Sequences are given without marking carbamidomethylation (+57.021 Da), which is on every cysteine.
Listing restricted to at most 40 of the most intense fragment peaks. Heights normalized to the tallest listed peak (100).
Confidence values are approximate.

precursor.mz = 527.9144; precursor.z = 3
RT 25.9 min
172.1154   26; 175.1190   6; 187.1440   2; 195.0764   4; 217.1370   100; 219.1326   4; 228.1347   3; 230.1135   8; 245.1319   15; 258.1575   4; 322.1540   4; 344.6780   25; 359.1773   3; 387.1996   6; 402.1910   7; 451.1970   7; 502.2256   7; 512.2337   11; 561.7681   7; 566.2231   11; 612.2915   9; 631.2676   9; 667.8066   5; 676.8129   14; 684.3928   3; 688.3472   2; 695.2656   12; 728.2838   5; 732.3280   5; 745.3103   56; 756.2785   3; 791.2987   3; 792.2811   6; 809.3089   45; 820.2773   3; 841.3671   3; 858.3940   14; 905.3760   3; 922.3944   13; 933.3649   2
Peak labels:
| m/z | ion |
|---|---|
| 175.12 | y1 +R |
| 688.35 | y6 |
| 344.68 | y6(2+) |
| 402.19 | y7(2+) +N[Deamidated] |
| 512.23 | y9(2+) +GY |
| 561.77 | y10(2+) +V |
| 612.29 | y11(2+) +T |
| 676.81 | y12(2+) +E |
| 230.11 | b2 +TQ |
| 667.81 | y12-H2O(2+) |
| 732.33 | y13-NH3(2+) |
Leading candidate: TQETVGYN[Deamidated]GEGNRR - confident
Modified residues: deamidation on N8 | Calculated monoisotopic mass: 1580.7179 Da | Cleavages seen: 7 of 13 | Residues the ladder does not order: T1-Q2, G6-Y7, G9-R13

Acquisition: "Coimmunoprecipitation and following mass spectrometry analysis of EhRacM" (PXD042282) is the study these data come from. Derived from Entamoeba histolytica HM-1:IMSS. The sample: strain: HM-1:IMSS; material: trophozoites; genotype: empty vector (pEhEx-HA mock); treatment: DSP crosslinking; medium: BIS medium; extract: anti-HA co-immunoprecipitation eluate. Proteins were proteolysed with trypsin. Analysis was carried out on Orbitrap Fusion Lumos.